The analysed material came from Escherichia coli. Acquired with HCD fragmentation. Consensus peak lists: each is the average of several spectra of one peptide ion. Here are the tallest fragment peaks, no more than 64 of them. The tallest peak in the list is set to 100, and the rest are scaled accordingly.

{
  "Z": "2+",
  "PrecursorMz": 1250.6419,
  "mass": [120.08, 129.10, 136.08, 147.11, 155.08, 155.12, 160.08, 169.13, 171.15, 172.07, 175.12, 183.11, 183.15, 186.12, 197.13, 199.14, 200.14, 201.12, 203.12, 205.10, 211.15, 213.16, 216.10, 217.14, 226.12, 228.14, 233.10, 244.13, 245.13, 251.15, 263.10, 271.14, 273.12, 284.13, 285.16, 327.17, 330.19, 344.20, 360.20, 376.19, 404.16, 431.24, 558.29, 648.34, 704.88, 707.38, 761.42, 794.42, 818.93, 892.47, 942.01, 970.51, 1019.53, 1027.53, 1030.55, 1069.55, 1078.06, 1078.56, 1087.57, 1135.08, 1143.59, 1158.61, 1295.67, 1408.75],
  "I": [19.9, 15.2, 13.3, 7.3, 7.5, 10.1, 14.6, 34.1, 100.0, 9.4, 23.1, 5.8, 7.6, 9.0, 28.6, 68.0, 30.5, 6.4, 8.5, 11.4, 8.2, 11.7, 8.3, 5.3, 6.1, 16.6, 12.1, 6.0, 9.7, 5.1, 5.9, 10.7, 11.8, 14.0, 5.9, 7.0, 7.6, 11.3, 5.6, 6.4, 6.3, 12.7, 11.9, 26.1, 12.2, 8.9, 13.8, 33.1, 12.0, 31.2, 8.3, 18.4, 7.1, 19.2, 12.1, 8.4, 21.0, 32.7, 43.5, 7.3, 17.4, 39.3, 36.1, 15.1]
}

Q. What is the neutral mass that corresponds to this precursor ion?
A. Neutral mass = 2 × (m/z − 1.00728) = 2499.269 Da.

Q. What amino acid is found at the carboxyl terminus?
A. That is arginine (R).

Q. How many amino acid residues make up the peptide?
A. 23 residues in total.

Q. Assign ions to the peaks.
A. 175.12: y1 +R | 360.20: y3 +NA | 431.24: y4 +A | 707.38: y6 +YL | 794.42: y7 +S | 1030.55: y9 +HV | 1087.57: y10 +G | 1158.61: y11 +A | 1295.67: y12 +H | 648.34: y12²⁺ | 1408.75: y13 +L | 704.88: y13²⁺ | 761.42: y14²⁺ +I | 818.93: y15²⁺ +D | 892.47: y16²⁺ +F | 942.01: y17²⁺ +V | 970.51: y18²⁺ +G | 1027.53: y19²⁺ +N | 1078.06: y20²⁺ +T | 199.14: b2 +VV | 1069.55: y10-H2O | 171.15: a2 | 172.07: int NG | 216.10: int TN | 251.15: int LH | 263.10: int FD | 271.14: int NGV | 273.12: int TNG | 376.19: int FDI | 120.08: imm(F) | 136.08: imm(Y) | 1078.56: y20²⁺ iso1

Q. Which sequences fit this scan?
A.
- VVM(ox)TNGVFDILHAGHVSYLANAR (prob. 0.99)

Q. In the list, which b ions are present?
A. b2.

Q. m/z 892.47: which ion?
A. At m/z 892.47: y16²⁺, corresponding to the last 16 residues (FDILHAGHVSYLANAR), charge 2+.